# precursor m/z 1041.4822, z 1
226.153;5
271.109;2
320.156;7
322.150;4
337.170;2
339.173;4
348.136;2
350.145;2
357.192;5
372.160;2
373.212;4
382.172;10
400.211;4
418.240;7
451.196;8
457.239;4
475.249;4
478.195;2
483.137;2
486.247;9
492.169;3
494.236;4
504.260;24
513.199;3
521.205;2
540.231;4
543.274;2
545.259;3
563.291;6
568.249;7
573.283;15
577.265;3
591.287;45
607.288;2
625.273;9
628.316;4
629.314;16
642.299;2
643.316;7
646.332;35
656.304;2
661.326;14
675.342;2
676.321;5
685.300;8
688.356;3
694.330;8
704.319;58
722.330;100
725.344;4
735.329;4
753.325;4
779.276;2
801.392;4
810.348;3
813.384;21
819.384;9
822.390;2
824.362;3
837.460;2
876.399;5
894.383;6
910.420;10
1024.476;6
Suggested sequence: MPKFSMPGF, high
Monoisotopic mass: 1040.4823 Da | Matched intensity: 61% | Backbone bonds with an ion: 8 of 8 | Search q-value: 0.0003 | Source protein: Neuroblast differentiation-associated protein AHNAK (AHNAK, Q09666) | Protein's organism: Homo sapiens | Stretches of unproven order: none
Ions assigned:
226.15  int. PK
320.16  y3
357.19  b3
451.20  y4
486.25  b4-H2O
494.24  int. KFSM
504.26  b4
563.29  a5
573.28  b5-H2O
591.29  b5
685.30  y6
694.33  a6
704.32  b6-H2O
722.33  b6
813.38  y7
819.38  b7
876.40  b8
910.42  y8

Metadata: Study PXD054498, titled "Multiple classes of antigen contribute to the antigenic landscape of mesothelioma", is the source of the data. Biological source: Homo sapiens. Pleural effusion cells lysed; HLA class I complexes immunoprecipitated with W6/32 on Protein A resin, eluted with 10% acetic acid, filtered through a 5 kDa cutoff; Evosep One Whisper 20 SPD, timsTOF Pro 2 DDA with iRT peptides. The sample: material: pleural effusion cells; clinical group: epithelioid malignant pleural mesothelioma; extract: HLA class I peptides (W6/32 immunoprecipitation). The peptides were measured without protease digestion. For these measurements the instrument was Bruker Daltonics timsTOF series.